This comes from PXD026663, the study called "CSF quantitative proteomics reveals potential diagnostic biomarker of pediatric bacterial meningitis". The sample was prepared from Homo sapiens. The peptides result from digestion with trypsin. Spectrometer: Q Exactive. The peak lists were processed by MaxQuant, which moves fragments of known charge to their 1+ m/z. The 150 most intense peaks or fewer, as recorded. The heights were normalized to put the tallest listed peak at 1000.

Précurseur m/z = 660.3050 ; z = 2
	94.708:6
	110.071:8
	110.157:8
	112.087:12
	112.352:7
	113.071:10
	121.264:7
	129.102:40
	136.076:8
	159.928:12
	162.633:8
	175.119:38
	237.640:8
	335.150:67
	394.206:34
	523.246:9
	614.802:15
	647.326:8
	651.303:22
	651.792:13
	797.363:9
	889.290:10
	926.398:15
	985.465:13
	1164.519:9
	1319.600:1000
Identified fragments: prec (1319.600), y2 (335.150), y1 (175.119), b3 (394.206), prec-18^2 (651.303), y7 (926.398), b8 (985.465), prec-17^2 (651.792), imm(R-17) (112.087), b4 (523.246), y6 (797.363), imm(Y) (136.076)
Best match: KKDEGLYEC(cam)R, carrying a sodium ion in place of a proton (+21.982 Da) at an undetermined site [40%]